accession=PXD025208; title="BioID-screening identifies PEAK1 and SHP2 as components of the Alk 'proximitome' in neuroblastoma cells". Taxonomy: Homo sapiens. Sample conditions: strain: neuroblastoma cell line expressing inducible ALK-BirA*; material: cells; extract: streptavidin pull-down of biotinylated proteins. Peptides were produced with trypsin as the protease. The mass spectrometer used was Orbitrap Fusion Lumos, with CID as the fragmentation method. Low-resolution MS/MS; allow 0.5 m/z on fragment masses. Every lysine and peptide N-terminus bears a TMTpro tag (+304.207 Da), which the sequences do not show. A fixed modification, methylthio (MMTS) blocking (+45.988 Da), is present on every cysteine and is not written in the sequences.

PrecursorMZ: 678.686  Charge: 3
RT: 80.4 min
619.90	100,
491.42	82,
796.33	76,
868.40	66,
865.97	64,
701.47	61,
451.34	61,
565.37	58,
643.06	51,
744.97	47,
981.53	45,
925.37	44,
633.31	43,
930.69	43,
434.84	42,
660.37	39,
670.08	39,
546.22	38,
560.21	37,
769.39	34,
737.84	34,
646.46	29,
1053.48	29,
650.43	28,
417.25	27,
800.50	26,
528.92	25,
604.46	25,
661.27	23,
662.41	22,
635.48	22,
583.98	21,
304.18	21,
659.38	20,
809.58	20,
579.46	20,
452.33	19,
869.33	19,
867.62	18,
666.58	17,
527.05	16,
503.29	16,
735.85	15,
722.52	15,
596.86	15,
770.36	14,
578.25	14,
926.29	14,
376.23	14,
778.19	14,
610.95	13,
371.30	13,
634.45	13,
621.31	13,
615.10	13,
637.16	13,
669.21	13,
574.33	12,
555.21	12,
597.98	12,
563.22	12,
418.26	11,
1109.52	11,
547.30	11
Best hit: EYTAVLQEYSELER, probability 0.99
PTMs: only the fixed ones
Chemical formula: C84[13C]7H141N19[15N]2O31
Calculated monoisotopic mass: 2033.0278 Da
Backbone bonds with an ion: 10 of 13
Source protein: Cerebellar degeneration-related protein 2-like (CDR2L, Q86X02)
Location: 219-232
Taxon: Homo sapiens
Precursor neutral mass: 2033.036 Da
Order not fixed by the main ion series: E1-A4
Peak annotations:
619.90	100 <b8²⁺>,
491.42	82 <none>,
796.33	76 <y6>,
868.40	66 <b5>,
865.97	64 <b12²⁺>,
701.47	61 <b9²⁺>,
451.34	61 <none>,
565.37	58 <none>,
643.06	51 <none>,
744.97	47 <b10²⁺>,
981.53	45 <b6>,
925.37	44 <y7>,
633.31	43 <y5>,
930.69	43 <b13²⁺>,
434.84	42 <none>,
660.37	39 <none>,
670.08	39 <none>,
546.22	38 <y4>,
560.21	37 <none>,
769.39	34 <b4>,
737.84	34 <none>,
646.46	29 <none>,
1053.48	29 <y8>,
650.43	28 <none>,
417.25	27 <y3>,
800.50	26 <b11-H2O²⁺>,
528.92	25 <none>,
604.46	25 <none>,
661.27	23 <none>,
662.41	22 <none>,
635.48	22 <none>,
583.98	21 <y9²⁺>,
304.18	21 <y2>,
659.38	20 <none>,
809.58	20 <b11²⁺>,
579.46	20 <none>,
452.33	19 <none>,
869.33	19 <b5 M+1>,
867.62	18 <none>,
666.58	17 <none>,
527.05	16 <none>,
503.29	16 <none>,
735.85	15 <b10-H2O²⁺>,
722.52	15 <none>,
596.86	15 <none>,
770.36	14 <b4 M+1>,
578.25	14 <none>,
926.29	14 <y7 M+1>,
376.23	14 <none>,
778.19	14 <none>,
610.95	13 <b8-H2O²⁺>,
371.30	13 <none>,
634.45	13 <y5 M+1>,
621.31	13 <none>,
615.10	13 <none>,
637.16	13 <none>,
669.21	13 <none>,
574.33	12 <none>,
555.21	12 <b7²⁺>,
597.98	12 <none>,
563.22	12 <none>,
418.26	11 <none>,
1109.52	11 <b7>,
547.30	11 <y4 M+1>